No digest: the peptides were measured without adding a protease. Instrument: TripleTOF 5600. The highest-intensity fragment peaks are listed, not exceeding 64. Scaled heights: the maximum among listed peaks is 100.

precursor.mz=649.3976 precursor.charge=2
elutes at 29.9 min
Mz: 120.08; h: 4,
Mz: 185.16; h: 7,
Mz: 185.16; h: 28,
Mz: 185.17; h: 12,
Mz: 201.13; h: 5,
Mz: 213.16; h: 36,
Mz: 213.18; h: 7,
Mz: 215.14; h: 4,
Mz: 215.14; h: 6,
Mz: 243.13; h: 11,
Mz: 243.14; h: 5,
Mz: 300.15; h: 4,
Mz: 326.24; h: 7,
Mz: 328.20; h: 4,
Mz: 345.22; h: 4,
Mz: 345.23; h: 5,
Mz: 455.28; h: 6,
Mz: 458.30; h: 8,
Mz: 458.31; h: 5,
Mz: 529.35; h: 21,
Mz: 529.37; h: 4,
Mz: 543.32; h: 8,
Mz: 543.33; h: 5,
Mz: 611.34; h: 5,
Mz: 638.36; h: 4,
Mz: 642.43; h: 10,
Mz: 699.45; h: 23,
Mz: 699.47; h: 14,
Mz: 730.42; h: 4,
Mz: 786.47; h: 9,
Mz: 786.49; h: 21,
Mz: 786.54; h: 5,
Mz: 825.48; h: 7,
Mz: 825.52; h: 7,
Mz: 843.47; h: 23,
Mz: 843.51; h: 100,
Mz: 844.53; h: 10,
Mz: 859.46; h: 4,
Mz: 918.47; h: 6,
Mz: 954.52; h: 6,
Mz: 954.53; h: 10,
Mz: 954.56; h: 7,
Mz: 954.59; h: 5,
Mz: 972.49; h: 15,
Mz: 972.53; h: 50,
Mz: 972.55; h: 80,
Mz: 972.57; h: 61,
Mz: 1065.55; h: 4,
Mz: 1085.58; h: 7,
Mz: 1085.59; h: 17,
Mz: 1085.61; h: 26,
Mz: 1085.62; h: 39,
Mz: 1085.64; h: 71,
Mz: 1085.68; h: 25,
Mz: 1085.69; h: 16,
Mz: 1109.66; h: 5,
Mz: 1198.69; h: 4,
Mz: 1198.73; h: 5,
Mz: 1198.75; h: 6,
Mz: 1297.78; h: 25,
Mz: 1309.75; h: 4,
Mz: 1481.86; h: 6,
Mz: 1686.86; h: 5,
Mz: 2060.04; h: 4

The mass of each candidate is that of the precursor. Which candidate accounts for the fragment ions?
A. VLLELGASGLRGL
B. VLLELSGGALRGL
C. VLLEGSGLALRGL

Result: C, VLLEGSGLALRGL.

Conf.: 99%
Peak labels: 185.16 [a(2)]; 213.16 [b(2)]; 326.24 [b(3)]; 328.20 [y(3)-NH3]; 345.22 [y(3)]; 455.28 [b(4)]; 458.30 [y(4)]; 529.35 [y(5)]; 543.32 [y(11)++]; 638.36 [b(7)-H2O]; 642.43 [y(6)]; 699.45 [y(7)]; 786.49 [y(8)]; 825.48 [y(9)-H2O]; 843.51 [y(9)]; 954.53 [y(10)-H2O]; 972.55 [y(10)]; 1085.62 [y(11)]; 1109.66 [b(11)]; 1198.73 [y(12)]; 1297.78 [p]